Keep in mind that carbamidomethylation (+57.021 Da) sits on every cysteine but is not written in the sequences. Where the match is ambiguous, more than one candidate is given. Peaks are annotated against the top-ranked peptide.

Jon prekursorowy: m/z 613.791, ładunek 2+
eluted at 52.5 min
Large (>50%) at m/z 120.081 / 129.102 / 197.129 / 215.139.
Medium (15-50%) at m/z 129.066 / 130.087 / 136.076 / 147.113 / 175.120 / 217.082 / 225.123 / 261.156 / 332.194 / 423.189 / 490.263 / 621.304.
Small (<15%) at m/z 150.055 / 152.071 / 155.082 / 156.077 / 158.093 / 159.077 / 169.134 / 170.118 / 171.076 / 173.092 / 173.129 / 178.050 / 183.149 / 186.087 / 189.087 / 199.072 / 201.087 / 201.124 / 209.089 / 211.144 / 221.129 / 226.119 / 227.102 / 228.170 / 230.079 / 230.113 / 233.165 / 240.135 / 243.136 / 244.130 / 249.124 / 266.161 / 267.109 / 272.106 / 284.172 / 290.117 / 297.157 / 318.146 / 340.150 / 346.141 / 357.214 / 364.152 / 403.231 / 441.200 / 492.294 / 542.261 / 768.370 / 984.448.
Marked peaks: 120.081 Imm-F; 129.102 y1-H2O+; 130.087 y1-NH3+; 147.113 y1+; 158.093 AN-CO internal; 159.077 SA internal; 186.087 AN internal; 189.087 DT-CO internal; 199.072 DT-H2O internal; 215.139 a2+; 217.082 DT internal; 221.129 TF-CO internal; 225.123 b2-H2O+; 230.113 SAA internal; 243.136 b2+; 244.130 y2-NH3+; 249.124 TF internal; 261.156 y2+; 272.106 MSA-H2O internal; 290.117 MSA internal; 332.194 y3+; 340.150 b3-H2O+; 346.141 DTF-H2O internal; 364.152 DTF internal; 403.231 y4+; 441.200 b4-H2O+; 490.263 y5+; 621.304 y6+; 768.370 y7+; 984.448 y9+
ID: EIDTFMSAANK
Confidence: 99%
Next best: nothing close
Modifications: none; Calculated mass: 1225.5649 Da; Bonds covered: 8 of 10; Species: Treponema denticola

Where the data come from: This one is from Treponema denticola ATCC 35405. Conditions of this sample: strain: ATCC 35405. The proteins underwent trypsin digestion. The fragmentation method was HCD, and the measurements were made on Q Exactive.